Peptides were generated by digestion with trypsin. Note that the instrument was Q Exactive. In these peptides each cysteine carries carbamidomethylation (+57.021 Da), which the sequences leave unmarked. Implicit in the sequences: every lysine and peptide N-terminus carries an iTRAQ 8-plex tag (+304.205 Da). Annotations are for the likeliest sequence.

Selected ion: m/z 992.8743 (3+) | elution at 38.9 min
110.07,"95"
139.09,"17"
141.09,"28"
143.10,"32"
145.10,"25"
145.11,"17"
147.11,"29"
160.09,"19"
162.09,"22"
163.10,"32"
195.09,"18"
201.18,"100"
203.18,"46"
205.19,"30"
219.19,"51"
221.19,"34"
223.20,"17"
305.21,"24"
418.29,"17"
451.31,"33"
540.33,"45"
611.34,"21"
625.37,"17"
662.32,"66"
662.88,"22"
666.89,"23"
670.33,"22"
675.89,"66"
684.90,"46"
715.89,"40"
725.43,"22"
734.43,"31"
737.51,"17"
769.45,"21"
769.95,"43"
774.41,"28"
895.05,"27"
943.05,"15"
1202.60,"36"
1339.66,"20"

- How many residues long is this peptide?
  Its length is 18 residues.

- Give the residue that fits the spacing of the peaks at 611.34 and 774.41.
  The residue mass of tyrosine (Y) is 163.06, which matches the gap of 163.07.

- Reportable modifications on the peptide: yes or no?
  None to report.

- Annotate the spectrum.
  451.31: y1, 611.34: y2, 774.41: y3, 1202.60: y7, 1339.66: y8, 670.33: y8^2+, 737.51: b1, 540.33: b4^2+, 684.90: b7^2+, 734.43: b8^2+, 769.95: b9^2+, 625.37: b6-H2O^2+, 675.89: b7-H2O^2+, 725.43: b8-H2O^2+, 195.09: int HG, 110.07: imm H, 305.21: tag ion

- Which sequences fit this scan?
  KNLDSTTVAVHGEEIYCK
Probability correct: 99%
Other possibilities: nothing close

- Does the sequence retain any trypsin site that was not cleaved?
  Missed sites: 1, after K1.